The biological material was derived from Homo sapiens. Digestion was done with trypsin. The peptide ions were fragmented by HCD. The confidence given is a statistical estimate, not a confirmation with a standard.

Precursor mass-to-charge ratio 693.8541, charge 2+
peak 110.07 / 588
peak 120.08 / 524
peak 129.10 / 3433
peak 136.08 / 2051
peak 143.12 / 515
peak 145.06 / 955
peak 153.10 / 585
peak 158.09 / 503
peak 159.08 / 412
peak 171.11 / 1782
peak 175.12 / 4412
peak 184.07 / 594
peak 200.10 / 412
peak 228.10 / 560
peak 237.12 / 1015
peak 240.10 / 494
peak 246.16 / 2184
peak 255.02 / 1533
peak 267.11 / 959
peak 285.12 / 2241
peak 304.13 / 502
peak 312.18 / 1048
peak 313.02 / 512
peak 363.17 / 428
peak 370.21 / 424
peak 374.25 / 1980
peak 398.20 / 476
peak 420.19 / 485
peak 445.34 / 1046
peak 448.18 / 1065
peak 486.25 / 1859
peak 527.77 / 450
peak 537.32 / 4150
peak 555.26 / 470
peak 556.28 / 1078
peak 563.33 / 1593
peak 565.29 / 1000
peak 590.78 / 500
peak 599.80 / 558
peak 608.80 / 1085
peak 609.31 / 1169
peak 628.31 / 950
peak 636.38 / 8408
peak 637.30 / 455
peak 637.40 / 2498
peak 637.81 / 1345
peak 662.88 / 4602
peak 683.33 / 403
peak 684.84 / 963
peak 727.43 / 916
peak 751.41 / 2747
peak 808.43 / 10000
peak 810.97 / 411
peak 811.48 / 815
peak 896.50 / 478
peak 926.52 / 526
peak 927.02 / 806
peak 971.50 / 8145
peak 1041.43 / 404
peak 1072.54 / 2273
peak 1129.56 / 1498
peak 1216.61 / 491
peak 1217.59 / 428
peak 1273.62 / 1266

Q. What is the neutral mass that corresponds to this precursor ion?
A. 1385.694 Da, the result of (m/z minus 1.00728) times 2.

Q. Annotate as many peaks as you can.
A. 175.12 [y(1) +R], 246.16 [y(2) +A], 374.25 [y(3) +K], 537.32 [y(4) +Y], 636.38 [y(5) +V], 751.41 [y(6) +D], 808.43 [y(7) +G], 971.50 [y(8) +Y], 486.25 [y(8)^2], 1072.54 [y(9) +T], 1129.56 [y(10) +G], 565.29 [y(10)^2], 1216.61 [y(11) +S], 608.80 [y(11)^2], 1273.62 [y(12) +G], 171.11 [b(2) +IG], 158.09 [y(1)-NH3], 527.77 [y(9)-H2O^2], 556.28 [y(10)-H2O^2], 599.80 [y(11)-H2O^2], 628.31 [y(12)-H2O^2], 153.10 [b(2)-H2O], 398.20 [b(5)-H2O], 143.12 [a(2)], 145.06 [int GS], 159.08 [int GT], 136.08 [immonium Y], 609.31 [y(11)^2 M+1]

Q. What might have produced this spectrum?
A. IGSGTYGDVYKAR
Match confidence: almost certain